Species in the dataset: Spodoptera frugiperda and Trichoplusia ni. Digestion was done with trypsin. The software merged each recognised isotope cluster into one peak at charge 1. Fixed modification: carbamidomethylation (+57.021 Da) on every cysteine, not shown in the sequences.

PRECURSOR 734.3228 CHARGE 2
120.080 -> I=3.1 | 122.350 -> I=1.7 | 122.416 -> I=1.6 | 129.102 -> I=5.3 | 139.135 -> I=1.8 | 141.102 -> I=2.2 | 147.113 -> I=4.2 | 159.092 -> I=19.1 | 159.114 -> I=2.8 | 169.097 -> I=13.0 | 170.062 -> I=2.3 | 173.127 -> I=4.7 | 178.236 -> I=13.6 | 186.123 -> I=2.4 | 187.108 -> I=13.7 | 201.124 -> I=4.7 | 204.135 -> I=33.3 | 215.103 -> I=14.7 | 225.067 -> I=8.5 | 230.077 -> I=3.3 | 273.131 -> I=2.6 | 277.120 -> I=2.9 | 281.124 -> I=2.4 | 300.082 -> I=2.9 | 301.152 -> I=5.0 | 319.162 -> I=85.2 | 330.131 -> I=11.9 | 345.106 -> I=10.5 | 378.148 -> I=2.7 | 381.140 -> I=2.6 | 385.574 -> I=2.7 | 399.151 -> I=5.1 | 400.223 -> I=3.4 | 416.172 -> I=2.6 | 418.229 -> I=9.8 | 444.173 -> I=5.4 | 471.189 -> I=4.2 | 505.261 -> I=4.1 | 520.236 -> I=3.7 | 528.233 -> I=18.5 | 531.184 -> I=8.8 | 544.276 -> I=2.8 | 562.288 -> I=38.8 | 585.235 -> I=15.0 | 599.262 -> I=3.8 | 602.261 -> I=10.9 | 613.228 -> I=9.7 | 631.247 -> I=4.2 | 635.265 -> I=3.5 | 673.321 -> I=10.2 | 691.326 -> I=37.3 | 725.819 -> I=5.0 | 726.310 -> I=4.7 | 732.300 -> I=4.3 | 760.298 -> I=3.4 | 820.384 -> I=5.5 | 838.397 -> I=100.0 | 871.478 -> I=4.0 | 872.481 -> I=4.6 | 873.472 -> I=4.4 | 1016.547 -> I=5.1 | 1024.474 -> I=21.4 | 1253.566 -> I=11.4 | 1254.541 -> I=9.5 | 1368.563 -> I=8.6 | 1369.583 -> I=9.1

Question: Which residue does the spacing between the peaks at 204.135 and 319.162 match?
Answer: The spacing comes out at 115.027. That corresponds to asparagine (N) with deamidation, residue mass 115.027.

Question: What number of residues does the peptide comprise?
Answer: 13 amino acid residues.

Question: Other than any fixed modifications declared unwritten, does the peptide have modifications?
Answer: Yes. What should be reported: deamidation on N11.

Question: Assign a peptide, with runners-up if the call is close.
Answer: VDDNWFEGSVN[+0.9840]GK (0.99)

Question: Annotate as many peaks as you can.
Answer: 120.080: F immonium, 129.102: y1-H2O, 147.113: y1, 159.092: W immonium, 186.123: y2-H2O, 187.108: a2, 204.135: y2, 215.103: b2, 230.077: internal-DN, 273.131: y6-NH3^2, 277.120: internal-FE, 301.152: y3-H2O, 319.162: y3, 330.131: b3, 345.106: internal-DDN, 400.223: y4-H2O, 418.229: y4, 444.173: b4, 505.261: y5, 531.184: internal-DDNW, 544.276: y6-H2O, 562.288: y6, 613.228: b5-NH3, 673.321: y7-H2O, 691.326: y7, 725.819: prec-NH3^2, 760.298: b6-NH3, 820.384: y8-H2O, 838.397: y8, 1024.474: y9, 1368.563: y12

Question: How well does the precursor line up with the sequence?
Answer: Error in ppm: -0.2 (calculated m/z 734.3230).

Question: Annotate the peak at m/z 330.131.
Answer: The peak at m/z 330.131 is b3: the first 3 residues (VDD), charge 1+.

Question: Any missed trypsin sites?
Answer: Count: 0.